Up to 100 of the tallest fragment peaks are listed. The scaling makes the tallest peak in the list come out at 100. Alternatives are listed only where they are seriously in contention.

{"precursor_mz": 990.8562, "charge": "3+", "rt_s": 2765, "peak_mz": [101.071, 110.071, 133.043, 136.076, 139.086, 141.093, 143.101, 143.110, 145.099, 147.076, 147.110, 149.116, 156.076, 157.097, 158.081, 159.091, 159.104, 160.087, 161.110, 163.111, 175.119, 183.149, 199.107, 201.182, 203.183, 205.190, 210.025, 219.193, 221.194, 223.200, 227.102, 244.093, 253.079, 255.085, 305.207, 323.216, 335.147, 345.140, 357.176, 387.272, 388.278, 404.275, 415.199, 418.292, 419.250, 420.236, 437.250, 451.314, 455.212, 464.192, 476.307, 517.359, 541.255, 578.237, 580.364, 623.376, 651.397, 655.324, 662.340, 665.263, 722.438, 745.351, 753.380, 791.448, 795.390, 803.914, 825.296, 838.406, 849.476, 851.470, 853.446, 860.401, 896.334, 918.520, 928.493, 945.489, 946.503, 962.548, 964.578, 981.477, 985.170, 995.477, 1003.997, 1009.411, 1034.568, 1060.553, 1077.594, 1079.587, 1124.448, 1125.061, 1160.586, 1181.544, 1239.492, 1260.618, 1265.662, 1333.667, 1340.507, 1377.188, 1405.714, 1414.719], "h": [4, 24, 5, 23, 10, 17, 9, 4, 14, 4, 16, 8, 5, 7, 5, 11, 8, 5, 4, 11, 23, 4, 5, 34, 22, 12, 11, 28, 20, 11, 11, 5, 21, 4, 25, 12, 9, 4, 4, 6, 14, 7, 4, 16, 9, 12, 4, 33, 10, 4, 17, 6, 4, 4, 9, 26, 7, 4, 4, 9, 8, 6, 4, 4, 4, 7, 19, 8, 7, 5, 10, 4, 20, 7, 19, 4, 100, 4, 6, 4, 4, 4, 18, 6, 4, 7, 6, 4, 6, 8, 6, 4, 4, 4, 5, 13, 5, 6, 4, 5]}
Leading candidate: (itraq8)-NENTNFREPVTVWDLEAAEK(itraq8)
Estimated probability: 0.99
Modified residues: an iTRAQ 8-plex tag on the N-terminus and an iTRAQ 8-plex tag on K20 | Chemical formula: C117[13C]14H204N34[15N]2O42 | Theoretical neutral mass: 2969.5344 Da | Precursor error: +4.2 ppm | Backbone bonds with an ion: 13 of 19 | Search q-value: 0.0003 | Organism: Penaeus vannamei | Measured neutral mass: 2969.547 Da | Residues whose order the peaks leave open: E2-N3, T4-E8, P9-V10
Ions assigned:
| m/z | ion |
|---|---|
| 451.31 | y1+ |
| 580.36 | y2+ |
| 651.40 | y3+ |
| 722.44 | y4+ |
| 851.47 | y5+ |
| 964.58 | y6+ |
| 1079.59 | y7+ |
| 1265.66 | y8+ |
| 419.25 | b1+ |
| 662.34 | b3+ |
| 655.32 | b8++ |
| 753.38 | b10++ |
| 803.91 | b11++ |
| 853.45 | b12++ |
| 1004.00 | b14++ |
| 1060.55 | b15++ |
| 1125.06 | b16++ |
| 1160.59 | b17++ |
| 1260.62 | b19++ |
| 860.40 | b5-NH3+ |
| 795.39 | b11-NH3++ |
| 995.48 | b14-NH3++ |
| 985.17 | prec-NH3+++ |
| 159.09 | imm(W) |

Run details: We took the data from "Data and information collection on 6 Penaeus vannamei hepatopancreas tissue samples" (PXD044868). The biological material was derived from Penaeus vannamei. Experimental condition: material: hepatopancreas; treatment: white spot syndrome virus infection; time: 12 h post infection. Proteolysis was carried out with trypsin. Data were collected on Q Exactive HF.